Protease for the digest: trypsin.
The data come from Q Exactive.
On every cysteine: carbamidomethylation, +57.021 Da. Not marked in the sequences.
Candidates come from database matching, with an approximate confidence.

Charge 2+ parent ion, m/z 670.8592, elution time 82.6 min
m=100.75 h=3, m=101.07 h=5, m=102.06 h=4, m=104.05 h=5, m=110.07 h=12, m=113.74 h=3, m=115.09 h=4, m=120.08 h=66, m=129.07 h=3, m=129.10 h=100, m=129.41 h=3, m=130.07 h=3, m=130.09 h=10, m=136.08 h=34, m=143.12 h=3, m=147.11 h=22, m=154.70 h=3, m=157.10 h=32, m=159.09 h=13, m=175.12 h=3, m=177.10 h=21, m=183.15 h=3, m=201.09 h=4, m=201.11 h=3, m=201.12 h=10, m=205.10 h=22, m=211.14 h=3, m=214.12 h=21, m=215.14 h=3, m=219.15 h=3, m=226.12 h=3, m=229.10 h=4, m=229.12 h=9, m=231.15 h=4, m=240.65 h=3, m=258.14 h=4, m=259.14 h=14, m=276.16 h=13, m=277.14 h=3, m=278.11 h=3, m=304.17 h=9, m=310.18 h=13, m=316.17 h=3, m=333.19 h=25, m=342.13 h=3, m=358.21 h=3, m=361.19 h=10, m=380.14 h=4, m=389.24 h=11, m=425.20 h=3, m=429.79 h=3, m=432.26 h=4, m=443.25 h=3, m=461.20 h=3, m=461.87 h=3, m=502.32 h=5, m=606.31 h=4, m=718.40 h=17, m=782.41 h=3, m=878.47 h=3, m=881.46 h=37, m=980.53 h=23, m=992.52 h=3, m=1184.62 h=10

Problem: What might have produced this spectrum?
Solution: GVGFVYSELLEK
Estimated confidence: 0.99
Next best: none found

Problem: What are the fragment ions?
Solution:
147.11: y1
276.16: y2
389.24: y3
502.32: y4
718.40: y6
881.46: y7
980.53: y8
1184.62: y10
157.10: b2
214.12: b3
361.19: b4
130.09: y1-NH3
258.14: y2-H2O
129.10: a2
333.19: a4
177.10: internal GF-CO
205.10: internal GF
304.17: internal VGF
380.14: internal YSE
443.25: internal SELL
102.06: imm(E)
120.08: imm(F)
136.08: imm(Y)

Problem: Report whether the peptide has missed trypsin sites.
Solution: Zero.